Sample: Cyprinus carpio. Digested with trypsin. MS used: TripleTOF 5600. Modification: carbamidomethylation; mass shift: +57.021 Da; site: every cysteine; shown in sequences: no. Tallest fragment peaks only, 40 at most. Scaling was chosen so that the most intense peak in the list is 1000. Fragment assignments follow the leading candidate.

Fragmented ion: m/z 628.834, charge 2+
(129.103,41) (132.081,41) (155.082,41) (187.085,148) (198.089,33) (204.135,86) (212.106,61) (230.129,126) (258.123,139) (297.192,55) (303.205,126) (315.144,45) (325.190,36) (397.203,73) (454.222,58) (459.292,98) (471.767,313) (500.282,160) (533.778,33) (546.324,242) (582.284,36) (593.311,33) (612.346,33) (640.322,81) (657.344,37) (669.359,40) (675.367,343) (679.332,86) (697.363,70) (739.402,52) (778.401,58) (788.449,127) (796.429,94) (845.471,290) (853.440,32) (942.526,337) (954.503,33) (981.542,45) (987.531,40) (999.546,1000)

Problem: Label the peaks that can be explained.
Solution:
  204.135 y2 +GK
  303.205 y3 +V
  459.292 y5 +GV
  546.324 y6 +S
  675.367 y7 +E
  788.449 y8 +L
  845.471 y9 +G
  942.526 y10 +P
  471.767 y10++
  999.546 y11 +G
  500.282 y11++
  593.311 y12++ +W
  258.123 b2 +AW
  315.144 b3 +G
  129.103 y1-H2O
  981.542 y11-H2O
  230.129 a2
  155.082 internal GP

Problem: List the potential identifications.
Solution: AWGPGLESGVVGK (99%)

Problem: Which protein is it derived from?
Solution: Filamin A, alpha (actin binding protein 280) (A0A8C1QJH5), residues 586 to 598 (shared; other genes: 27).

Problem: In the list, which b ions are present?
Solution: b2 and b3.

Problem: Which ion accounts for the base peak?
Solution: m/z 999.546 = y11; the last 11 residues (GPGLESGVVGK), charge 1+.